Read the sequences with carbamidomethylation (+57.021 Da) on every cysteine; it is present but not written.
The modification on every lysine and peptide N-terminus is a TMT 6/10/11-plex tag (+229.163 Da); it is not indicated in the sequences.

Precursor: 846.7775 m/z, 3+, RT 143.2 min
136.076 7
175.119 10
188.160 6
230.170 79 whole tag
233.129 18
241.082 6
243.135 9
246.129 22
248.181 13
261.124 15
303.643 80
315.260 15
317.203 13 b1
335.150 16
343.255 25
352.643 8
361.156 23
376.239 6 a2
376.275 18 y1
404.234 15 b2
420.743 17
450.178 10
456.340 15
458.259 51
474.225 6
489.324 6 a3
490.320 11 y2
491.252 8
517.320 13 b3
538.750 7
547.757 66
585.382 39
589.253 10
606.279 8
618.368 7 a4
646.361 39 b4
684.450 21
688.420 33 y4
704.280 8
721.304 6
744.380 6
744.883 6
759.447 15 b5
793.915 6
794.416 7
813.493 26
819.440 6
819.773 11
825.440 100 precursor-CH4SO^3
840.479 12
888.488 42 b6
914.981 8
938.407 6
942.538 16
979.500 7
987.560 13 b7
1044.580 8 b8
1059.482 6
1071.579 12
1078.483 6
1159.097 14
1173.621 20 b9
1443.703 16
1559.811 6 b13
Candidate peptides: {"SSLELEVGEIASDGSM(+15.99)PTNK": "probable, 90%"}
Modifications: oxidation on M16 | Error: +6.7 ppm | Share of listed intensity explained: 38% | Backbone bonds with an ion: 13 of 19 | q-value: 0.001 | Source protein: Intermembrane lipid transfer protein VPS13C (VPS13C, Q709C8) | Position in protein: 2878-2897 | Taxon: Homo sapiens | Neutral mass: 2537.311 Da | Residues the ladder does not order: I10-D13, G14-M16, P17-T18

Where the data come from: Sample species: Homo sapiens. The sample: material: lung tissue; clinical group: never-smoker lung adenocarcinoma without EGFR or ALK alteration; extract: tryptic peptides, high-pH reversed-phase fraction, global proteome; fraction: 2. The protease used was trypsin. Instrument used: Q Exactive. Fragmentation used: HCD.